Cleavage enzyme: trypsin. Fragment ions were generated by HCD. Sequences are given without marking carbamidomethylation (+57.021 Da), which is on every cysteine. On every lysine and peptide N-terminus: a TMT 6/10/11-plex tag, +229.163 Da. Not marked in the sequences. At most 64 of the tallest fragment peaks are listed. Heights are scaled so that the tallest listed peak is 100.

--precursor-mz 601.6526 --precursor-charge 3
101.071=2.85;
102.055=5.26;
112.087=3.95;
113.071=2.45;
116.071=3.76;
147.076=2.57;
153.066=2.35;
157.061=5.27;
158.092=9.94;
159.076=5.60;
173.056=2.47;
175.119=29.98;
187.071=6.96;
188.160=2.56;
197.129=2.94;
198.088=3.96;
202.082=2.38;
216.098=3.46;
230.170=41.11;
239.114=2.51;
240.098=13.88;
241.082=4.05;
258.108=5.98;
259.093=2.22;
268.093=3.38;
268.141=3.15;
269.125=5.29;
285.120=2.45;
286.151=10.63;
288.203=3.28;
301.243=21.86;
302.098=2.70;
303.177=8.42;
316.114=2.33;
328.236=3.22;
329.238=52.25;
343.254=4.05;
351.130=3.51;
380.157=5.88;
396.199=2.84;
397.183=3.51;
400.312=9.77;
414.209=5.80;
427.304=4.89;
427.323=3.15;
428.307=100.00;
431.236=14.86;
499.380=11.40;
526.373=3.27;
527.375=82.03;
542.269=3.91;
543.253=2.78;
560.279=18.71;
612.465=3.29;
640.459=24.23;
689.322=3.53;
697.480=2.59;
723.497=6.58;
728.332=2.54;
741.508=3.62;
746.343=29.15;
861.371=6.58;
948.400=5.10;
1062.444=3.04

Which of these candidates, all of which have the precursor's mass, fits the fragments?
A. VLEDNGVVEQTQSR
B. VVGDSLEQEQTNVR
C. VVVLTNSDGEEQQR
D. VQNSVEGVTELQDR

C; VVVLTNSDGEEQQR. Counting the matched b and y ions gives 2 for A, 3 for B, 14 for C and 2 for D.

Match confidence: 99%
Marked peaks: imm(Q) 101.071 | imm(E) 102.055 | imm(R-NH3) 112.087 | y1-NH3 158.092 | int. GE-CO 159.076 | int. DG 173.056 | y1 175.119 | int. GE 187.071 | int. TN-H2O 198.088 | int. NS 202.082 | int. TN 216.098 | whole tag 230.170 | int. EQ-H2O 240.098 | int. EE-H2O 241.082 | int. EQ 258.108 | int. EE 259.093 | y2-NH3 286.151 | a1 301.243 | int. DGE 302.098 | y2 303.177 | int. GEE 316.114 | b1 329.238 | a2 400.312 | y3-NH3 414.209 | b2 428.307 | y3 431.236 | a3 499.380 | b3 527.375 | y4-H2O 542.269 | y4-NH3 543.253 | y4 560.279 | a4 612.465 | b4 640.459 | y5 689.322 | b5-H2O 723.497 | y6-H2O 728.332 | b5 741.508 | y6 746.343 | y7 861.371 | y8 948.400 | y9 1062.444